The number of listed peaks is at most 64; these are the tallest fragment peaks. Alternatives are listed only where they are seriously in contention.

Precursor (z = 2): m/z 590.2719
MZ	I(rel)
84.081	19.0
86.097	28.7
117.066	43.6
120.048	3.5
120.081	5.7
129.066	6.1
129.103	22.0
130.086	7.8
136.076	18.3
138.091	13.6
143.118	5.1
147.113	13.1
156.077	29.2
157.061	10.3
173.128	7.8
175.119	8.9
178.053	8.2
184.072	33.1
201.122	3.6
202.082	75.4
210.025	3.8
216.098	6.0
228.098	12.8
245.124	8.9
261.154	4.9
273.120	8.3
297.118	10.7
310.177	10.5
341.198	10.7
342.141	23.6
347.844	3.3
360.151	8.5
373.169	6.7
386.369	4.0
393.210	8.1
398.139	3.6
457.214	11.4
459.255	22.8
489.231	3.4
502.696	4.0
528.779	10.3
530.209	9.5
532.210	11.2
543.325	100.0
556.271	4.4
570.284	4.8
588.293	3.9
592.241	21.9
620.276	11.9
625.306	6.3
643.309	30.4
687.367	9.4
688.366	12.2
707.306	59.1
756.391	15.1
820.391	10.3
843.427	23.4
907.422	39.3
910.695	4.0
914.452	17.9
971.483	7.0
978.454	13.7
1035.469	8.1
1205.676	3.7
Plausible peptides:
1. [Carbamidomethyl]-SGASISYM[Oxidation]YK	0.70
Precursor neutral mass: 1178.529 Da
What each peak is: 147.113 (y1), 310.177 (y2), 457.214 (y3), 620.276 (y4), 707.306 (y5), 820.391 (y6), 907.422 (y7), 978.454 (y8), 202.082 (b2), 273.120 (b3), 360.151 (b4), 129.103 (y1-H2O), 130.086 (y1-NH3), 393.210 (y3-CH4SO), 643.309 (y5-CH4SO), 756.391 (y6-CH4SO), 843.427 (y7-CH4SO), 971.483 (y9-CH4SO), 184.072 (b2-H2O), 342.141 (b4-H2O), 117.066 (a1), 245.124 (a3), 129.066 (GA internal), 173.128 (SI-CO internal), 201.122 (SI internal), 216.098 (GAS internal), 398.139 (SYM[Oxidation] internal), 84.081 (imm. K-NH3), 86.097 (imm. L/I), 136.076 (imm. Y)

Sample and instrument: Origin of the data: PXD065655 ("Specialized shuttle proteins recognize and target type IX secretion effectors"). Sample organism: Flavobacterium johnsoniae. Sample details: strain: CJ1827 (streptomycin-resistant derivative of ATCC 17061); material: cell lysate; medium: Casitone Yeast Extract (CYE); extract: anti-GFP co-immunoprecipitation after DSSO cross-linking. Protein digestion was performed with trypsin. These spectra were measured on Q Exactive Plus. Note that fragments of known charge are reported as if singly charged.